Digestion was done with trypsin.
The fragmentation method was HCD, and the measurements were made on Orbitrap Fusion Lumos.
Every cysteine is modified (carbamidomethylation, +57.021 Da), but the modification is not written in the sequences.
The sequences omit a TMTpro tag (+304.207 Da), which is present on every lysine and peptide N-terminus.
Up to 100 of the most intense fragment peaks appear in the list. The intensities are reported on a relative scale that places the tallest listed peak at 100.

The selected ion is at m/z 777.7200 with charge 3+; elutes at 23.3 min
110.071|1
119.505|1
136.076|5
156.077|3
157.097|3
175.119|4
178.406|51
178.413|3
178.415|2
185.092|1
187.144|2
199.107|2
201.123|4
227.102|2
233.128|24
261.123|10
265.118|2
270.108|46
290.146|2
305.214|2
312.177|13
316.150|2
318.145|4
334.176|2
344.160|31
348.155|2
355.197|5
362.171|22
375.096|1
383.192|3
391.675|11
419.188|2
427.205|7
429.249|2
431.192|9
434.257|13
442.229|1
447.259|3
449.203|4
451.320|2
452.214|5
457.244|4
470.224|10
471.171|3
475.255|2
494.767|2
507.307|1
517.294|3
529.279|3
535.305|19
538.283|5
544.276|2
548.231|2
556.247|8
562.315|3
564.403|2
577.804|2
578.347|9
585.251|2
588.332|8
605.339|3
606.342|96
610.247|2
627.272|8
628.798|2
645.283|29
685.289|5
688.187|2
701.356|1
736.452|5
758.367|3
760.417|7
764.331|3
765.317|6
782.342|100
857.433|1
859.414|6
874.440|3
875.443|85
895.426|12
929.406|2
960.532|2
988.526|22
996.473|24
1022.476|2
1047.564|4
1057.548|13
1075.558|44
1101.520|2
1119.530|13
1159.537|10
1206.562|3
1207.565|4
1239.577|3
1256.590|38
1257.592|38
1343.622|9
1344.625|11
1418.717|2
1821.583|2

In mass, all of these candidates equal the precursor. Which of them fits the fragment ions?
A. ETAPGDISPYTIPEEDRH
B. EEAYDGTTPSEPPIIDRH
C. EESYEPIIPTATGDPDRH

Option A. Matched b and y ions stand at 20 for A, 4 for B and 4 for C.

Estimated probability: 0.99
What each peak is: y1 156.08, y2 312.18, y3 427.21, y4 556.25, y5 685.29, y6 782.34, y6 2+ 391.68, y7 895.43, y8 996.47, y9 1159.54, y10 1256.59, y10 2+ 628.80, y11 1343.62, b1 434.26, b2 535.31, b3 606.34, b5 760.42, b6 875.44, b7 988.53, b8 1075.56, y6-H2O 764.33, y6-NH3 765.32, b2-H2O 517.29, b3-H2O 588.33, b6-H2O 857.43, b8-H2O 1057.55, b11-H2O 1418.72, a2 507.31, a3 578.35, a7 960.53, a8 1047.56, int(SP-CO) 157.10, int(SP) 185.09, int(PE-CO) 199.11, int(IS) 201.12, int(PE) 227.10, int(PY-CO) 233.13, int(PY) 261.12, int(YT) 265.12, int(PGD) 270.11, int(DIS) 316.15, int(PYT-H2O) 344.16, int(SPY) 348.16, int(PYT) 362.17, int(PGDI) 383.19, int(SPYT) 449.20, int(PGDIS) 470.22, int(PEED) 471.17, int(PYTI) 475.26, int(PEEDR) 627.27, H immonium 110.07, Y immonium 136.08, tag ion 305.21, y10 isotope 1257.59, y11 isotope 1344.63